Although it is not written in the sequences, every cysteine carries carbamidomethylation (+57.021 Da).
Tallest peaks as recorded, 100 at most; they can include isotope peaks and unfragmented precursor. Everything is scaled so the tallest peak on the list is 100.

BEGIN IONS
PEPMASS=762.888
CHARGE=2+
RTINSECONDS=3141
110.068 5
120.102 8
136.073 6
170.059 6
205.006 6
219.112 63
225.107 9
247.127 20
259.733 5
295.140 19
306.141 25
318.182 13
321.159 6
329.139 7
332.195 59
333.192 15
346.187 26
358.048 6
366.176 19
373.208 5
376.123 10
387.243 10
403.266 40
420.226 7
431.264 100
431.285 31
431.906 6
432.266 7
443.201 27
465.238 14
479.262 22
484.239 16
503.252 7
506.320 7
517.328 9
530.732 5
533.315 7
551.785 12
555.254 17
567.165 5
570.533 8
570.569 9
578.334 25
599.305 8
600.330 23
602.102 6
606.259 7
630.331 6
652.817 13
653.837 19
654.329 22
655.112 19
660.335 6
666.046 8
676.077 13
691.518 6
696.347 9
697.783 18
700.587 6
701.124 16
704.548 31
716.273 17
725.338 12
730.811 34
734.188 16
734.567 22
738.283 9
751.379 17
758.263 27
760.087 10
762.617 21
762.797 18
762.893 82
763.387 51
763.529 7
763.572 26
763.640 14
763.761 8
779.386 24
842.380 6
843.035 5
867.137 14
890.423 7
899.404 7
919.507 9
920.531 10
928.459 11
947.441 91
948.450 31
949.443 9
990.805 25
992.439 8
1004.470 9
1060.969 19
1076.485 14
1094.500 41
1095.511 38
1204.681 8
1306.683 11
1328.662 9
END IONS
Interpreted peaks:
y2 +TW 306.141
y3 +H 443.201
y4 +Y 606.259
y7 +PLM 947.441
y8 +F 1094.500
y10 +LV 1306.683
y10^2 653.837
b2 +FA 219.112
b3 +L 332.195
b4 +V 431.264
b5 +F 578.334
b8 +PLM 919.507
y8-H2O 1076.485
a4 403.266
imm. H 110.068
imm. Y 136.073
b4 iso1 432.266
y7 iso1 948.450
y8 iso1 1095.511
Proposed sequence: FALVFPLMYHTW
Est. probability: 99%
Other candidates: none
Modifications: none; Formula: C78H105N15O15S; Share of listed intensity explained: 35%; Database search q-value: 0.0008; Protein: Succinate dehydrogenase cytochrome b560 subunit, mitochondrial (SDHC, Q99643); Residues: 118-129; Protein's organism: Homo sapiens; Observed mass: 1523.761 Da; Order taken from the database: F1-A2, P6-M8, T11-W12

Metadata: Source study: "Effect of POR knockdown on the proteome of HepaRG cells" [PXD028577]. The analysed material came from Homo sapiens. Proteolysis was carried out with trypsin. Data acquired on 6550 iFunnel Q-TOF LC/MS.